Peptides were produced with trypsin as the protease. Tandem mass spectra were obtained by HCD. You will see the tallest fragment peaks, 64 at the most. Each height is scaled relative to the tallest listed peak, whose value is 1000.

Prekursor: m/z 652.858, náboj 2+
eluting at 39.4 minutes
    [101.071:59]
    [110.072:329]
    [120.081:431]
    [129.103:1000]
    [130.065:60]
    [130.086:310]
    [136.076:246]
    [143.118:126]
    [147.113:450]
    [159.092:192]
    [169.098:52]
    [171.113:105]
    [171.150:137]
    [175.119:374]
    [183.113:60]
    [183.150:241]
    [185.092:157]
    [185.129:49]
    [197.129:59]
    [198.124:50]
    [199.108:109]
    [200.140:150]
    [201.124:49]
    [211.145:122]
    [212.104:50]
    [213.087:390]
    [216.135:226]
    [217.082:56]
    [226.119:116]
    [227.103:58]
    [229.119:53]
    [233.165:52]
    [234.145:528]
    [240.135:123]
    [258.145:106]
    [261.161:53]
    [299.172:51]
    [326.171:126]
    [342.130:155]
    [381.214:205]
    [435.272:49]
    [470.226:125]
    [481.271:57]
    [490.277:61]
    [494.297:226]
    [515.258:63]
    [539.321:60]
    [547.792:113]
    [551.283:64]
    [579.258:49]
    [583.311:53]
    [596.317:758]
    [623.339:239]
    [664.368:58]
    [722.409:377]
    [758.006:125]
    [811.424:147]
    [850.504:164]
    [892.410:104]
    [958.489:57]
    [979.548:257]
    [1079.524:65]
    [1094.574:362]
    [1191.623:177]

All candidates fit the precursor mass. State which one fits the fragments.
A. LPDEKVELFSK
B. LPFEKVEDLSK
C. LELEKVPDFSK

A.

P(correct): 0.99
Identified fragments: 147.113 is y1 | 234.145 is y2 | 381.214 is y3 | 494.297 is y4 | 623.339 is y5 | 722.409 is y6 | 850.504 is y7 | 979.548 is y8 | 490.277 is y8^2 | 1094.574 is y9 | 547.792 is y9^2 | 1191.623 is y10 | 596.317 is y10^2 | 211.145 is b2 | 326.171 is b3 | 583.311 is b5 | 811.424 is b7 | 129.103 is y1-H2O | 130.086 is y1-NH3 | 216.135 is y2-H2O | 481.271 is y8-H2O^2 | 664.368 is b6-H2O | 183.150 is a2 | 185.092 is internal PD-CO | 201.124 is internal VE-CO | 213.087 is internal PD | 229.119 is internal VE | 233.165 is internal LF-CO | 240.135 is internal EK-H2O | 258.145 is internal EK | 261.161 is internal LF | 342.130 is internal PDE | 470.226 is internal PDEK | 120.081 is F immonium